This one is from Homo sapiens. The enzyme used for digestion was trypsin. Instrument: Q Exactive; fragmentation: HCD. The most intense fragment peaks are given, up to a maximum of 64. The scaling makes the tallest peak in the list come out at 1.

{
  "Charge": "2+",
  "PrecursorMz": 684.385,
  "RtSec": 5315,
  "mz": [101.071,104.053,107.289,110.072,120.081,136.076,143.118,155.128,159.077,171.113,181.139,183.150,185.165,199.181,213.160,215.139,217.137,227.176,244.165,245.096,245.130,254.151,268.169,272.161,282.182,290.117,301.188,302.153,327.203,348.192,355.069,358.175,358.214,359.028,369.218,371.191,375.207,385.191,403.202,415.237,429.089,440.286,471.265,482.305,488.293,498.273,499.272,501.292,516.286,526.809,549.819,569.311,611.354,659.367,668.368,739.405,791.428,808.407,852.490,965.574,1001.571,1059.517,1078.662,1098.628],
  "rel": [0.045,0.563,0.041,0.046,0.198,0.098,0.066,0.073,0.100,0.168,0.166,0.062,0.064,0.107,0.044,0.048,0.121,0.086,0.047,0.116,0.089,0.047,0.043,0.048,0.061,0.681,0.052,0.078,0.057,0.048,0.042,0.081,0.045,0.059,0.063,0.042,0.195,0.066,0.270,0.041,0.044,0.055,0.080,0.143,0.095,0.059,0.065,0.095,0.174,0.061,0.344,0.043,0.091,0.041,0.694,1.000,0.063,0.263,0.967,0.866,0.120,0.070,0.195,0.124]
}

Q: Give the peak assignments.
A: y7 739.41; y8 852.49; y9 965.57; y6 668.37; b3 290.12; immonium M 104.05; b4 403.20; a4 375.21; y10 1078.66; b5 516.29; y1 181.14; y4 482.31; int MI-CO 217.14; int IL-CO 199.18; b2 159.08; a5 488.29; int MI 245.13; int IL 227.18; int GMI 302.15; b4-H2O 385.19; y3 369.22; b5-H2O 498.27; int IT 215.14; int MIL 358.21; y2 268.17; int LAGE 371.19; int GMIL 415.24

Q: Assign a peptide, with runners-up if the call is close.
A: TGMILLAGEITSR[Label:13C(6)]
How sure: 99%

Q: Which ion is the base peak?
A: m/z 739.405 is assigned as y7, that is, the last 7 residues (AGEITSR), charge 1+.

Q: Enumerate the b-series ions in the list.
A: b2, b3, b4 and b5.

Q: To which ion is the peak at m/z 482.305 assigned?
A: The peak at m/z 482.305 is assigned to y4, which represents the last 4 residues (ITSR), charge 1+.